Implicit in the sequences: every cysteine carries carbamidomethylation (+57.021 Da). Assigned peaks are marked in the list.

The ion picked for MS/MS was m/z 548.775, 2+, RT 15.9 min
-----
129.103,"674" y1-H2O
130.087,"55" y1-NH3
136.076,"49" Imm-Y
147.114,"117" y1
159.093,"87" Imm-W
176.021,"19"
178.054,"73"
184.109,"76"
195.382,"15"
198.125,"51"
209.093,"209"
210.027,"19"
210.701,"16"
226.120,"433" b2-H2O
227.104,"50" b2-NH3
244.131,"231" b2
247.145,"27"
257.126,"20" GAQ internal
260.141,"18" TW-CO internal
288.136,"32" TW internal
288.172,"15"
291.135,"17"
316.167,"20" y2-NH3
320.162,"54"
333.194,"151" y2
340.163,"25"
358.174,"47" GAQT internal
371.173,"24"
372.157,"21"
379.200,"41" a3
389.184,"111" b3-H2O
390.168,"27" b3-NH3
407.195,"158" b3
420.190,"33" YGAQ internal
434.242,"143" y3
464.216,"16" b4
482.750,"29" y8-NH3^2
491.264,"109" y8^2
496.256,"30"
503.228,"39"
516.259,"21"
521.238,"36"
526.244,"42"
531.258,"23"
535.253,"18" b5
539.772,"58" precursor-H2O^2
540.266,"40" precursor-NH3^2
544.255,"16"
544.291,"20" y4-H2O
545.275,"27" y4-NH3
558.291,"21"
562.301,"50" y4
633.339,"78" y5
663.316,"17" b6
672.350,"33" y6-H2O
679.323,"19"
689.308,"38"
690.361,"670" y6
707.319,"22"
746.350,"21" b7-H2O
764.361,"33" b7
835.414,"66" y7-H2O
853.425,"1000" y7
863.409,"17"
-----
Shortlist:
  DKYGAQTWK: 0.99
PTMs: none | Elemental formula: C50H73N13O15 | Theoretical neutral mass: 1095.5349 Da | Explained intensity: 83% | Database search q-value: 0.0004 | Protein's organism: Kuenenia stuttgartiensis | Residues whose order the peaks leave open: none

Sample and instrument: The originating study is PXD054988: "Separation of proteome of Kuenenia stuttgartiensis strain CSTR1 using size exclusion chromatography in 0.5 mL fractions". Organism(s): Candidatus Kuenenia stuttgartensis. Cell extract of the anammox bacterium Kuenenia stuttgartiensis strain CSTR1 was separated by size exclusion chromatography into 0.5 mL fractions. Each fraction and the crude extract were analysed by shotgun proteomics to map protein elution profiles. The sample: run type: fraction series; strain: CSTR1; material: cell extract; extract: size exclusion fraction F18 (0.5 mL); fraction: F18. Protease for the digest: trypsin. Run on Orbitrap Fusion, fragmented with HCD.